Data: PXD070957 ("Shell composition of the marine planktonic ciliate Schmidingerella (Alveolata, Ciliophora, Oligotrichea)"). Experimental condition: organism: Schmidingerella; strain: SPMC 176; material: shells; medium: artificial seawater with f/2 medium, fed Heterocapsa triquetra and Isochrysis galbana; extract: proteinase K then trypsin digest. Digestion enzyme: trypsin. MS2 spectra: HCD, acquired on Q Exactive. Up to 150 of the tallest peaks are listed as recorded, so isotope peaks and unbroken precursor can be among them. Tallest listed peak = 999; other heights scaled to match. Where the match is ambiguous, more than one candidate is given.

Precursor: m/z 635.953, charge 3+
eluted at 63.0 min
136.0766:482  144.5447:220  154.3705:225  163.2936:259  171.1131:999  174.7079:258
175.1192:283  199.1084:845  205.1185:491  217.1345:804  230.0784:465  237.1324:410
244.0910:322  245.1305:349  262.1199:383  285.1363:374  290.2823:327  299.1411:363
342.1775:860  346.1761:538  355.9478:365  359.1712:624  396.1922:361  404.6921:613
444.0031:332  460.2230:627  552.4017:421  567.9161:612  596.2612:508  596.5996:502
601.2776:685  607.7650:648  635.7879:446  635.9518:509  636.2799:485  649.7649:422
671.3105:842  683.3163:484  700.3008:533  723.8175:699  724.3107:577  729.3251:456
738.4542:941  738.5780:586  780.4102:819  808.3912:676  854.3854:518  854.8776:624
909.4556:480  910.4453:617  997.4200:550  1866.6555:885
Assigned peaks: a2 = 171.1131, y3 = 342.1775, b2 = 199.1084, b6 = 671.3105, y12^2 = 723.8175, b10^2 = 601.2776, b7 = 808.3912, b4 = 460.2230, int PFN = 359.1712, b7^2 = 404.6921, y8 = 997.4200, b3 = 346.1761, b12-18^2 = 700.3008, y14^2 = 854.3854, precursor^3 = 635.9518, y2 = 205.1185, immonium Y = 136.0766, y4^2 = 245.1305
Possible peptides: {"TPFNPNHTYESEFHVS": 0.99}
Modified residues: none
Molecular formula: C86H116N22O28
Share of listed intensity explained: 41%
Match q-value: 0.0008